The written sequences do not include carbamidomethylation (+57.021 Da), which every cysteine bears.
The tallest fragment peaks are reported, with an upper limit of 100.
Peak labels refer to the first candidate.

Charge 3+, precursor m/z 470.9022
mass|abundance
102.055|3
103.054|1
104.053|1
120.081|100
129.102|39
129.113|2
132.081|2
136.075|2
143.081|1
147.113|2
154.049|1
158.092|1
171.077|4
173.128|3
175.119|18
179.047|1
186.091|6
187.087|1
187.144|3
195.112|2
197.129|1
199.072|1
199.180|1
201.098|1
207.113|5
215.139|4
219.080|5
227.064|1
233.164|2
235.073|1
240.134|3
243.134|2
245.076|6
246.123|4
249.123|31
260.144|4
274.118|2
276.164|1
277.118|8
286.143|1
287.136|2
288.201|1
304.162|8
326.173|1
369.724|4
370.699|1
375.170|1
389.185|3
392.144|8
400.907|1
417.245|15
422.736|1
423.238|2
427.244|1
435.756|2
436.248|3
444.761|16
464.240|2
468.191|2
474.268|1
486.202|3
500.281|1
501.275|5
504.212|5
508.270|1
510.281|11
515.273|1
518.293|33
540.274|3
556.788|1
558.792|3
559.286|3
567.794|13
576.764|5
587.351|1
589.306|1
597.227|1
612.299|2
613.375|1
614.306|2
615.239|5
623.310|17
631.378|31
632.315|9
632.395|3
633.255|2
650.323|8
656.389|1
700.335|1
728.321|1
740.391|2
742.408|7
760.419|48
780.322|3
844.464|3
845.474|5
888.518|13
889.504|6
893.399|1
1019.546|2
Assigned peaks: 175.119 = y1 +R; 304.162 = y2 +E; 417.245 = y3 +L; 518.293 = y4 +T; 631.378 = y5 +L; 760.419 = y6 +E; 888.518 = y7 +K; 444.761 = y7²⁺; 1019.546 = y8 +M; 510.281 = y8²⁺; 567.794 = y9²⁺ +D; 632.315 = y10²⁺ +E; 277.118 = b2 +FE; 392.144 = b3 +D; 780.322 = b6 +MKE; 893.399 = b7 +L; 158.092 = y1-NH3; 287.136 = y2-NH3; 500.281 = y4-H2O; 742.408 = y6-H2O; 435.756 = y7-H2O²⁺; 436.248 = y7-NH3²⁺; 558.792 = y9-H2O²⁺; 559.286 = y9-NH3²⁺; 623.310 = y10-H2O²⁺; 249.123 = a2; 187.144 = int(LT-CO); 197.129 = int(LT-H2O); 215.139 = int(LT); 227.064 = int(ED-H2O); 243.134 = int(EL); 245.076 = int(ED); 260.144 = int(MK); 375.170 = int(DMK); 389.185 = int(MKE); 504.212 = int(EDMK); 102.055 = imm(E); 104.053 = imm(M); 120.081 = imm(F); 129.113 = imm(R)
Candidates:
1. FEDMKELTLER (99%)
Mods: none | Formula: C61H99N15O21S | Error: -0.9 ppm | Cleavages seen: 10 of 10 | Neutral mass: 1409.685 Da | Order taken from the database: none

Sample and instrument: Fragmentation by HCD. No biological sample was used; the peptides were synthesised.